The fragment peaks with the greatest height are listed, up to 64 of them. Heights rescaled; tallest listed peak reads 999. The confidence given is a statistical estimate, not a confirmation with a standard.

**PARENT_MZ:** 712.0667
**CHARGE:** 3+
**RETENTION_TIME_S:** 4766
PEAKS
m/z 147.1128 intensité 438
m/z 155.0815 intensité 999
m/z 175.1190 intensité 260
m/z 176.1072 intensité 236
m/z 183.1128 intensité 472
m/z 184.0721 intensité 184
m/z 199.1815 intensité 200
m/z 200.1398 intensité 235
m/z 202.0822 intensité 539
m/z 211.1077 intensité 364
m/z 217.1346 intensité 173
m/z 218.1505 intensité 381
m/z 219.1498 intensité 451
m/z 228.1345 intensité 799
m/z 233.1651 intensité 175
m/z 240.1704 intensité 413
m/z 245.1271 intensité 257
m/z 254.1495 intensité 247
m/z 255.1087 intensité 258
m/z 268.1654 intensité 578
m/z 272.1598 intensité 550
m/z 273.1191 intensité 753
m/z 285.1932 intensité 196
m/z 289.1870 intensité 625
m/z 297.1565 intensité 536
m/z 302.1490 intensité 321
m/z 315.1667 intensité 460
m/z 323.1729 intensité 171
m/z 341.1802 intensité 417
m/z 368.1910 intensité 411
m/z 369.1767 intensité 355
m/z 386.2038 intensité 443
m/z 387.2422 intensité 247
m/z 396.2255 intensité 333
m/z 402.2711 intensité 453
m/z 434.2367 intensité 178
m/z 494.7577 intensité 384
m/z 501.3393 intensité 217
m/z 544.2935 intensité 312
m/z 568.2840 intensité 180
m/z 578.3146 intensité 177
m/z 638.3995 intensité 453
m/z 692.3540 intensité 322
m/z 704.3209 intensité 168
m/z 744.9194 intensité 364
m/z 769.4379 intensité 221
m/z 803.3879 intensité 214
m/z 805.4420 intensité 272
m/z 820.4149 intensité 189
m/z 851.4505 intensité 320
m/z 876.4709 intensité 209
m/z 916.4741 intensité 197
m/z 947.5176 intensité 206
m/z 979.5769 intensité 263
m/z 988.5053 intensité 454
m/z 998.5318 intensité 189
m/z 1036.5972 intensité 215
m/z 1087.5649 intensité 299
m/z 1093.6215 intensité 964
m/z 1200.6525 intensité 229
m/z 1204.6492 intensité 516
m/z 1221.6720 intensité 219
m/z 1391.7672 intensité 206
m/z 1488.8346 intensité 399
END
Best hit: INSAIFPGIQGGPLMHVIAAK
Est. probability: 99%
Molecular formula: C98H160N26O25S; Theoretical neutral mass: 2133.1769 Da; Precursor error: +0.7 ppm; Intensity explained: 64%; Bond coverage: 15 of 20; Protein: Serine hydroxymethyltransferase (glyA, N0BCL8); Location: 263-283; Precursor neutral mass: 2133.178 Da; Order not shown by the fragments: I1-N2, I5-F6, P7-I9, P13-L14
Annotated peaks: 155.0815: int PG | 1093.6215: y(11)+ | 228.1345: b(2)+ | 273.1191: int NSA | 289.1870: y(3)+ | 268.1654: int PGI | 272.1598: y(3)-NH3+ | 202.0822: int NS | 297.1565: b(3)-H2O+ | 1204.6492: y(12)-NH3+ | 315.1667: b(3)+ | 402.2711: y(4)+ | 638.3995: y(6)+ | 386.2038: b(4)+ | 147.1128: y(1)+ | 368.1910: b(4)-H2O+ | 1488.8346: y(15)+ | 218.1505: y(2)+ | 744.9194: y(15)++ | 211.1077: b(2)-NH3+ | 369.1767: b(4)-NH3+ | 396.2255: int PGIQ | 302.1490: int FPG | 979.5769: y(9)+ | 255.1087: int NSA-H2O | 245.1271: int FP | 200.1398: a(2)+ | 769.4379: y(7)+ | 1221.6720: y(12)+ | 501.3393: y(5)+ | 1036.5972: y(10)+ | 184.0721: int NS-H2O | 578.3146: int PLMHV | 217.1346: int FP-CO

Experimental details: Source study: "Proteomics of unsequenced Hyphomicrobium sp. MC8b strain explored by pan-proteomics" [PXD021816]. Taxonomy: Hyphomicrobium sp. MC8b. Conditions of this sample: strain: MC8b; material: cells; medium: mineral minimal medium; time: exponential phase; genome: PRJEB40967. The digest was prepared with trypsin. The data come from Q Exactive HF.